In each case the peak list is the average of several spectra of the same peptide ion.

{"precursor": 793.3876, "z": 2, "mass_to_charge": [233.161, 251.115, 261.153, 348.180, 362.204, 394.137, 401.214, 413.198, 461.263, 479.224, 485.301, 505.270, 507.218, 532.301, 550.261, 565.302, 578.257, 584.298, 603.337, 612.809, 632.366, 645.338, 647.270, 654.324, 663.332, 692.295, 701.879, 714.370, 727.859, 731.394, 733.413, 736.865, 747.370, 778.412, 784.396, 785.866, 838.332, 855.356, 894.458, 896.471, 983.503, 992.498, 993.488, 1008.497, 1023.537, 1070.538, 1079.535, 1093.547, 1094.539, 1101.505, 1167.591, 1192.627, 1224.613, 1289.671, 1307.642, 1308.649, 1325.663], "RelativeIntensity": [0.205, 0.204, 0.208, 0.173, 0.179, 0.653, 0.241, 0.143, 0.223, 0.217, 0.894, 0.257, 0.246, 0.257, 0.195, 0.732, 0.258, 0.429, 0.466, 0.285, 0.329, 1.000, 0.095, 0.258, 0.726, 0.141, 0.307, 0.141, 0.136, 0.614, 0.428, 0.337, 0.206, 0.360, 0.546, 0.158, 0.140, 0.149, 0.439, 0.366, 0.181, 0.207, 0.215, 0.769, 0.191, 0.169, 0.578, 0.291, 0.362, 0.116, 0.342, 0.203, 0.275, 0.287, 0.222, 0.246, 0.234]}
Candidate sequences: {"FMDLANYQAALNSK": 0.99}
Theoretical neutral mass: 1584.7606 Da
Cleavages seen: 10 of 13
Residues whose order the peaks leave open: F1-M2, N12-K14
Peak labels: a2 251.115, y3 348.180, b3 394.137, y4 461.263, a4 479.224, b4 507.218, y5 532.301, a5 550.261, b5 578.257, y6 603.337, y12++ 654.324, b6 692.295, y7-NH3 714.370, y7 731.394, b7-NH3 838.332, b7 855.356, y8 894.458, y9 1008.497, y10 1079.535, y11 1192.627, y12 1307.642, y12 13C 1308.649

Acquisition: Species: Zea mays. Fragmentation: CID.